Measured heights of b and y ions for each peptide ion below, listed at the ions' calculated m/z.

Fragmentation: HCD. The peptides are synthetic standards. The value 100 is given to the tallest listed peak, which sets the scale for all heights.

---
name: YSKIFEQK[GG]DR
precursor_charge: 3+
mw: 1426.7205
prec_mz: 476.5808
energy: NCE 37
mz_values: [175.119, 251.103, 290.146, 379.198, 492.282, 532.284, 632.836, 639.350, 660.342, 789.385, 936.453, 1049.537]
intensity_values: [90.0, 18.0, 48.0, 10.0, 15.0, 58.0, 7.0, 7.0, 54.0, 50.0, 100.0, 47.0]
assignment: ["y1", "b2", "y2", "b3", "b4", "y3", "y9++", "b5", "y4", "y5", "y6", "y7"]

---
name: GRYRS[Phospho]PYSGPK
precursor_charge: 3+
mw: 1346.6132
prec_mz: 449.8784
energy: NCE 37
mz_values: [147.113, 214.130, 244.166, 267.151, 301.187, 324.671, 350.650, 377.193, 388.219, 480.708, 524.224, 533.294, 551.282, 552.735, 648.335]
intensity_values: [32.0, 26.0, 77.0, 71.0, 53.0, 5.0, 51.0, 15.0, 99.0, 23.0, 9.0, 14.0, 39.0, 41.0, 100.0]
assignment: ["y1", "b2", "y2", "b4++", "y3", "y6++", "b5++", "b3", "y4", "b7++", "b8++", "b4", "y5", "b9++", "y6"]

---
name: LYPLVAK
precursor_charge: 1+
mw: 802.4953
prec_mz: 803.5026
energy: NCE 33
mz_values: [147.113, 218.150, 277.155, 317.218, 374.207, 430.302, 487.292, 527.355, 586.360, 657.397, 690.419]
intensity_values: [5.0, 13.0, 19.0, 26.0, 24.0, 4.0, 13.0, 100.0, 11.0, 4.0, 8.0]
assignment: ["y1", "y2", "b2", "y3", "b3", "y4", "b4", "y5", "b5", "b6", "y6"]

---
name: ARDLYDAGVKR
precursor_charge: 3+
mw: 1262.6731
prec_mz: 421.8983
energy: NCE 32
mz_values: [175.119, 201.645, 228.146, 230.156, 265.674, 303.214, 323.188, 343.172, 367.677, 402.282, 404.719, 456.257, 459.304, 530.341, 619.320, 645.368, 734.347, 805.384, 808.431, 862.405]
intensity_values: [47.0, 8.0, 6.0, 35.0, 60.0, 42.0, 5.0, 54.0, 4.0, 24.0, 2.0, 95.0, 100.0, 60.0, 31.0, 49.0, 99.0, 4.0, 4.0, 9.0]
assignment: ["y1", "y3++", "b2", "y4++", "y5++", "y2", "y6++", "b3", "b6++", "y3", "y7++", "b4", "y4", "y5", "b5", "y6", "b6", "b7", "y7", "b8"]

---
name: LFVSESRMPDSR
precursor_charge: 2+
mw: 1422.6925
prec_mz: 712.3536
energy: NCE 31
mz_values: [175.119, 261.160, 262.151, 360.228, 424.706, 474.231, 582.277, 605.271, 819.436, 950.476, 1162.556, 1163.547, 1249.588]
intensity_values: [5.0, 10.0, 100.0, 1.0, 6.0, 3.0, 1.0, 3.0, 3.0, 2.0, 54.0, 28.0, 1.0]
assignment: ["y1", "b2", "y2", "b3", "y7++", "y4", "y10++", "y5", "b7", "b8", "b10", "y10", "b11"]

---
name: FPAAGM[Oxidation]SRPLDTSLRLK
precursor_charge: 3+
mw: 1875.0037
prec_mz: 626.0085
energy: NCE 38
mz_values: [147.113, 245.128, 260.197, 316.166, 387.203, 416.298, 521.816, 529.382, 599.867, 616.414, 643.383, 716.901, 717.462, 745.411, 780.930, 816.448, 832.489, 864.975, 1042.625]
intensity_values: [23.1, 51.3, 7.7, 15.4, 5.1, 5.1, 2.6, 5.1, 17.9, 10.3, 23.1, 20.5, 89.7, 33.3, 74.4, 100.0, 10.3, 10.3, 46.1]
assignment: ["y1", "b2", "y2", "b3", "b4", "y3", "y9++", "y4", "y10++", "y5", "y11++", "y12++", "y6", "y13++", "y14++", "y15++", "y7", "y16++", "y9"]

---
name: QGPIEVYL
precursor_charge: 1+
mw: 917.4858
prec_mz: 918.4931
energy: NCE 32
mz_values: [186.087, 283.140, 295.165, 396.224, 525.267, 624.335, 733.413, 787.398]
intensity_values: [35.7, 71.4, 64.3, 35.7, 100.0, 71.4, 35.7, 35.7]
assignment: ["b2", "b3", "y2", "b4", "b5", "b6", "y6", "b7"]

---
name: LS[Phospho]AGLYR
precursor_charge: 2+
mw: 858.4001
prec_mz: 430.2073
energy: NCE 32
mz_values: [175.119, 254.648, 281.090, 338.182, 451.266, 508.288, 579.325, 746.323]
intensity_values: [37.0, 2.0, 7.0, 38.0, 18.0, 100.0, 69.0, 10.0]
assignment: ["y1", "y4++", "b2", "y2", "y3", "y4", "y5", "y6"]

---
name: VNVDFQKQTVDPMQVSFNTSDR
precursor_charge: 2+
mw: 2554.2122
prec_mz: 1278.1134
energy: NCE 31
mz_values: [175.119, 214.119, 290.146, 313.187, 377.178, 428.214, 478.226, 575.282, 592.269, 703.341, 739.337, 748.346, 826.369, 831.436, 925.437, 926.947, 959.495, 1053.496, 1060.542, 1064.510, 1122.024, 1159.611, 1184.536, 1228.579, 1274.638, 1281.589, 1396.616, 1495.685, 1596.732, 1724.791, 1852.886]
intensity_values: [18.2, 19.5, 2.6, 5.2, 5.2, 13.0, 6.5, 9.1, 6.5, 11.7, 7.8, 2.6, 22.1, 3.9, 9.1, 5.2, 15.6, 7.8, 6.5, 2.6, 2.6, 5.2, 2.6, 2.6, 24.7, 100.0, 22.1, 6.5, 15.6, 10.4, 5.2]
assignment: ["y1", "b2", "y2", "b3", "y3", "b4", "y4", "b5", "y5", "b6", "y6", "y13++", "y7", "b7", "y8", "y16++", "b8", "y9", "b9", "y18++", "y19++", "b10", "y10", "y21++", "b11", "y11", "y12", "y13", "y14", "y15", "y16"]

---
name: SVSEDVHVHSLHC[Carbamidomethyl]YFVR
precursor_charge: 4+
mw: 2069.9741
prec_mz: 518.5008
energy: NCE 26
mz_values: [175.119, 187.108, 441.208, 485.575, 518.598, 556.940, 599.955, 609.795, 628.965, 659.330, 661.988, 727.859, 744.350, 777.393, 834.907]
intensity_values: [1.0, 9.0, 2.0, 2.0, 6.0, 4.0, 4.0, 3.0, 100.0, 3.0, 2.0, 5.0, 2.0, 1.0, 4.0]
assignment: ["y1", "b2", "y6++", "y11+++", "y12+++", "y13+++", "y14+++", "y9++", "y15+++", "y10++", "y16+++", "y11++", "y5", "y12++", "y13++"]